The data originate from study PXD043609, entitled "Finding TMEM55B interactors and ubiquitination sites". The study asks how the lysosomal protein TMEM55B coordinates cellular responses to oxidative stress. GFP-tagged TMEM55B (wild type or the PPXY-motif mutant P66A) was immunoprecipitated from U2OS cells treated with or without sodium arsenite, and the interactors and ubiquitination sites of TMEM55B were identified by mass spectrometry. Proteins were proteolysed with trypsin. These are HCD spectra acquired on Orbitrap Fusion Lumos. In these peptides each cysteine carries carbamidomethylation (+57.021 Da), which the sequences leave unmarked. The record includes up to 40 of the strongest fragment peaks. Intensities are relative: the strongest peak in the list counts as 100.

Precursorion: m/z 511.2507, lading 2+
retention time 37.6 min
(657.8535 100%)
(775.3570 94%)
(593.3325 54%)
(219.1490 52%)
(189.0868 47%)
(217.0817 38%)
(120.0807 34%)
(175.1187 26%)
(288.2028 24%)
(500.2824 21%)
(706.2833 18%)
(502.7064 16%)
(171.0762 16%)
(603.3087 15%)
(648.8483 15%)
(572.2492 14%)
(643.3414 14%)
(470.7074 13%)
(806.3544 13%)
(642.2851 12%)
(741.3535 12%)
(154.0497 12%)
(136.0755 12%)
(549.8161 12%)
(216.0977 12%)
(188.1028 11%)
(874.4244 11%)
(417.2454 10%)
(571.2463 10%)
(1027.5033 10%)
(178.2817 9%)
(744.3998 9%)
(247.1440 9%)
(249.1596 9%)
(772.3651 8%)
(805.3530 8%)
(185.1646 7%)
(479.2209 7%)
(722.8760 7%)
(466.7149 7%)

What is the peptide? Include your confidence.
FVGDADLER - 99%

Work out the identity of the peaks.
y(7) 775.36 | a(2) 219.15 | immonium F 120.08 | y(1) 175.12 | y(5) 603.31 | y(8) 874.42 | y(3) 417.25 | b(2) 247.14

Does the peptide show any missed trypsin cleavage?
None present.